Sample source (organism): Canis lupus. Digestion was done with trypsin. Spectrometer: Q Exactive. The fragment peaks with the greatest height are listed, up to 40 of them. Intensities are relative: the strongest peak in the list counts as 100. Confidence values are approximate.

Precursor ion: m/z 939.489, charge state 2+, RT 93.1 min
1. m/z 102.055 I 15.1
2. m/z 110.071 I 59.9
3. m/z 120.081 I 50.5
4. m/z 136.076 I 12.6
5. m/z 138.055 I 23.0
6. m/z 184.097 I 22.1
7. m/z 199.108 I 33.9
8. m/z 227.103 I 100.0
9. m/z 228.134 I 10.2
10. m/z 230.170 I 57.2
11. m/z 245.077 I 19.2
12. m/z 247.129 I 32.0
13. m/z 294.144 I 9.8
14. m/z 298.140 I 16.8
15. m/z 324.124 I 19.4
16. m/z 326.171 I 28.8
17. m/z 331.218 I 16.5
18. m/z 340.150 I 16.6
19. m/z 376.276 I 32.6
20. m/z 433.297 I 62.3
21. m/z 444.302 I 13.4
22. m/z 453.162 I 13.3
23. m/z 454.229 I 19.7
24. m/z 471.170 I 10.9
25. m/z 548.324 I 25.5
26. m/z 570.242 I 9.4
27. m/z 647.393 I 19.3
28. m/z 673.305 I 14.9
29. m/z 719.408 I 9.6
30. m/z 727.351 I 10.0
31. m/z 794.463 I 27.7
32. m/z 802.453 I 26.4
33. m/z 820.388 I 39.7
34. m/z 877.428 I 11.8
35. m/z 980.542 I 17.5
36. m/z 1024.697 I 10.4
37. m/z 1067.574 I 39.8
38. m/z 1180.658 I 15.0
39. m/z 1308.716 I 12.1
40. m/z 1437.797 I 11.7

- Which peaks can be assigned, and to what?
  102.055: a1+, 120.081: imm. F, 230.170: tag ion, 245.077: b2+, 326.171: PEV internal, 376.276: y1+, 433.297: y2+, 453.162: b4-H2O+, 454.229: PEVQ internal, 471.170: b4+, 548.324: y3+, 570.242: b5+, 647.393: y4+, 794.463: y5+, 980.542: y6+, 1067.574: y7+, 1180.658: y8+, 1308.716: y9+

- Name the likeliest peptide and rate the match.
  EDPEVQISWFVDGK[+229.1629]
Certainty: 90%
Other possibilities: n/a

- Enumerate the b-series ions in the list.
  b2, b4 and b5.

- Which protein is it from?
  Ig-like domain-containing protein (A0A8C0M9A5), residues 352 to 365 (shared; other genes: 26).

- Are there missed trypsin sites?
  No, none.

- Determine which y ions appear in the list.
  y1, y2, y3, y4, y5, y6, y7, y8 and y9.